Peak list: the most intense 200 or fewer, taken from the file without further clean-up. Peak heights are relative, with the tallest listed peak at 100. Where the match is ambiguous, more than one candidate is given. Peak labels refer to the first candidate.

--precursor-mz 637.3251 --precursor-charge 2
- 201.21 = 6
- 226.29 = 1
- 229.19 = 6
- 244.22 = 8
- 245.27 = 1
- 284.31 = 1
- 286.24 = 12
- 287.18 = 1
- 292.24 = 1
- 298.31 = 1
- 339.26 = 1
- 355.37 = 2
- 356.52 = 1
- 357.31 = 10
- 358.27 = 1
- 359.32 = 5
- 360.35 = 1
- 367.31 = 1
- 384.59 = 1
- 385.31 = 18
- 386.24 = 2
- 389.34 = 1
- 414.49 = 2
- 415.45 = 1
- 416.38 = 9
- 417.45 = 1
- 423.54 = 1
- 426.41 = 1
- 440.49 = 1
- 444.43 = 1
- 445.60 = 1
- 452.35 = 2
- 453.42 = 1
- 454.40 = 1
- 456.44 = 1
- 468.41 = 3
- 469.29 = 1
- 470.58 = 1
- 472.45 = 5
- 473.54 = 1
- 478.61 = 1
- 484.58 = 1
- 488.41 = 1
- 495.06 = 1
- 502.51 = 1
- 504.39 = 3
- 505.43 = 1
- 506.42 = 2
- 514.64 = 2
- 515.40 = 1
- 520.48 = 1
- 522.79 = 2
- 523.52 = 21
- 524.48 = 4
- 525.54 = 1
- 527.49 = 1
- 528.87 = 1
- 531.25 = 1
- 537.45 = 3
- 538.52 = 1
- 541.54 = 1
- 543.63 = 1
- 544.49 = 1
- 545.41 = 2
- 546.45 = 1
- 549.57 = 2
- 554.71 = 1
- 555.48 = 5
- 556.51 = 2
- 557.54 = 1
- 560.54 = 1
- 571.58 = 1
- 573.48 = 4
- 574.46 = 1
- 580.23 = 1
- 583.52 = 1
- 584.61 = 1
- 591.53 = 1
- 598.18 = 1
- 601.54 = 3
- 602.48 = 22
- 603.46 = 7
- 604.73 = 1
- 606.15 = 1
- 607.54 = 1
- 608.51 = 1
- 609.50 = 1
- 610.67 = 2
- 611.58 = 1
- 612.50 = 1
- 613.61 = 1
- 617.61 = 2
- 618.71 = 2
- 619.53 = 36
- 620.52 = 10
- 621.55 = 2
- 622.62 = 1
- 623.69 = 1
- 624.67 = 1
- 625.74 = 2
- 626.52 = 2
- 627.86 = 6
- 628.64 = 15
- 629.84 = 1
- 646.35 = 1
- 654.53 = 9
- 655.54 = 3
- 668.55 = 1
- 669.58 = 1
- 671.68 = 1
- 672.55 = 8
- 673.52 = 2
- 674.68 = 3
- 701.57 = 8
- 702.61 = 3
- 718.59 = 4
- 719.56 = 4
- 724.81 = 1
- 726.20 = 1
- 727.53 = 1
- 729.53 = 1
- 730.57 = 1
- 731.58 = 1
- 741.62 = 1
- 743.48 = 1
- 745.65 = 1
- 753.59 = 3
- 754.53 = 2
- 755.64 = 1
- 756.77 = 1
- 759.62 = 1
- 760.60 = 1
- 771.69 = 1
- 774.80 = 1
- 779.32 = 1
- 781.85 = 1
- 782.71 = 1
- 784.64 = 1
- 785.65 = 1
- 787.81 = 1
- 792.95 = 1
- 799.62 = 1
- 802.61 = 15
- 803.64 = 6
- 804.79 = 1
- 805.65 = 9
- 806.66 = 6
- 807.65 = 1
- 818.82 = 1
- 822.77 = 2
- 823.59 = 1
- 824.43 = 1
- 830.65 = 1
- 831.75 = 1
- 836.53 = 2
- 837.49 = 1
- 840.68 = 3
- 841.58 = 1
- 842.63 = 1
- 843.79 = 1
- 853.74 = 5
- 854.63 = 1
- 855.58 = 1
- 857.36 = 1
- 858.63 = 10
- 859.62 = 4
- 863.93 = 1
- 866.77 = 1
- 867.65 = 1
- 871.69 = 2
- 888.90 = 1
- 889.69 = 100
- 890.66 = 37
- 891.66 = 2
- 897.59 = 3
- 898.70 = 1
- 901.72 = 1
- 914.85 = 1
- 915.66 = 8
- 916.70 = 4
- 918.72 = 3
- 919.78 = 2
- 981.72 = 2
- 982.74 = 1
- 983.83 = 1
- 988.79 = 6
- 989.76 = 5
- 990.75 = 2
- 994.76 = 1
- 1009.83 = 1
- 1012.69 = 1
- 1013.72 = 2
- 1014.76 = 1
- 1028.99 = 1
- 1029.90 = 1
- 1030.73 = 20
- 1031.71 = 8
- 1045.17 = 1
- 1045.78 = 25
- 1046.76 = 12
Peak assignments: a2 at 201.21, y2 at 244.22, b3 at 286.24, a4 at 357.31, y3 at 359.32, y3 isotope at 360.35, b4 at 385.31, b4 isotope at 386.24, y4 at 416.38, y4 isotope at 417.45, b5 at 472.45, b5 isotope at 473.54, y10++ at 523.52, b6-H2O at 555.48, b6-H2O isotope at 556.51, b6 at 573.48, b6 isotope at 574.46, y5 at 602.48, y5 isotope at 603.46, p-H2O++ at 628.64, b7-H2O at 654.53, b7-H2O isotope at 655.54, b7 at 672.55, b7 isotope at 673.52, y6 at 701.57, y6 isotope at 702.61, y7 at 802.61, y7 isotope at 803.64, b8-H2O at 840.68, b8-H2O isotope at 841.58, b8 at 858.63, b8 isotope at 859.62, y8-H2O at 871.69, y8 at 889.69, y8 isotope at 890.66, b9-H2O at 897.59, b9-H2O isotope at 898.70, b9 at 915.66, b9 isotope at 916.70, y9 at 988.79, y9 isotope at 989.76, b10 at 1030.73, b10 isotope at 1031.71, y10 at 1045.78, y10 isotope at 1046.76
Top hit: DLGVSTVWGDPK, probability 0.99
PTMs: none
Precursor error: +0.5 ppm
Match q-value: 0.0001

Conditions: Taxonomy: Selaginella moellendorffii. Experimental condition: run type: fraction series; material: green tissue; extract: native protein extract, size exclusion chromatography; fraction: SEC fraction 26. Digestion was done with trypsin. Data acquired on Orbitrap Fusion Lumos. Low-resolution MS/MS; allow 0.5 m/z on fragment masses.